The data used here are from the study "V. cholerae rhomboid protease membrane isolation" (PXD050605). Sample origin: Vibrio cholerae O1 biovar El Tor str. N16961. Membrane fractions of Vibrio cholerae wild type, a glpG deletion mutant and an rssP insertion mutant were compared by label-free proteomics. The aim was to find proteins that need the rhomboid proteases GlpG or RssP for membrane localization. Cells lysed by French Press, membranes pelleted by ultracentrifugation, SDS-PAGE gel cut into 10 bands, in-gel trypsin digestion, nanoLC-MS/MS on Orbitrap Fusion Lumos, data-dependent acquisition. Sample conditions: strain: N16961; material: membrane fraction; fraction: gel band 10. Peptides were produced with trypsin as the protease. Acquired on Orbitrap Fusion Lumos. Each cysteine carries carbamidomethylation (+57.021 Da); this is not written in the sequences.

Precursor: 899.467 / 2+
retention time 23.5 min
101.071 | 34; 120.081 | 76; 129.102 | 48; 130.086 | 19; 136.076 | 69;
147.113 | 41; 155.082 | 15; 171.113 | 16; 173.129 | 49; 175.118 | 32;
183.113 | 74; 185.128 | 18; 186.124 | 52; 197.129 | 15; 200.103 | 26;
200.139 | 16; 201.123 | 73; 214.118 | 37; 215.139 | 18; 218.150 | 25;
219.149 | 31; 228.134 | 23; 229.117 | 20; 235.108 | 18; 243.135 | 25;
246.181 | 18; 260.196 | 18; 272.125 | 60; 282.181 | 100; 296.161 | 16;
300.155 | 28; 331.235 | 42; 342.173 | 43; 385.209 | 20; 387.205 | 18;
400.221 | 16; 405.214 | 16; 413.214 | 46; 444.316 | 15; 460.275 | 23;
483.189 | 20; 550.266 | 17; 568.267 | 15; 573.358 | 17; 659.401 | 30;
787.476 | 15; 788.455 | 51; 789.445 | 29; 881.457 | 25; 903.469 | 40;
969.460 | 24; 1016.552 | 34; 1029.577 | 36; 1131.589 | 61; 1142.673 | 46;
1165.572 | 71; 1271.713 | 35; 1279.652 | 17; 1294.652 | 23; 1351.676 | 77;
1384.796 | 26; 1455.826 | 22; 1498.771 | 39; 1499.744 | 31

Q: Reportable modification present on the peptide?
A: No modification to report.

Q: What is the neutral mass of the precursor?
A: Evaluating 2 × (m/z − 1.00728) gives 1796.919 Da.

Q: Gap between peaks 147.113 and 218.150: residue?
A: The residue mass of alanine (A) is 71.037, which matches the gap of 71.037.

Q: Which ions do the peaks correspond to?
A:
| m/z | ion |
|---|---|
| 147.113 | y1+ |
| 218.150 | y2+ |
| 331.235 | y3+ |
| 460.275 | y4+ |
| 573.358 | y5+ |
| 788.455 | y7+ |
| 903.469 | y8+ |
| 1016.552 | y9+ |
| 1131.589 | y10+ |
| 1294.652 | y11+ |
| 1351.676 | y12+ |
| 1498.771 | y13+ |
| 201.123 | b2+ |
| 129.102 | y1-H2O+ |
| 130.086 | y1-NH3+ |
| 200.139 | y2-H2O+ |
| 183.113 | b2-H2O+ |
| 282.181 | b3-H2O+ |
| 173.129 | a2+ |
| 185.128 | int LA |
| 215.139 | int LE-CO |
| 229.117 | int DL |
| 243.135 | int LE |
| 405.214 | int TVFG |
| 483.189 | int FGYD |
| 101.071 | immonium Q |
| 120.081 | immonium F |
| 136.076 | immonium Y |

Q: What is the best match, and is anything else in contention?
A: {"VTVFGYDLDSQLELAK": "high"}
Probable co-eluting peptide: NVQALEIELQSQLALK, charge 2, m/z 899.01; its peaks: b2+ 214.118, y2+ 260.196, b4+ 413.214, y4+ 444.316, y10+ 1142.673, y11+ 1271.713, y12+ 1384.796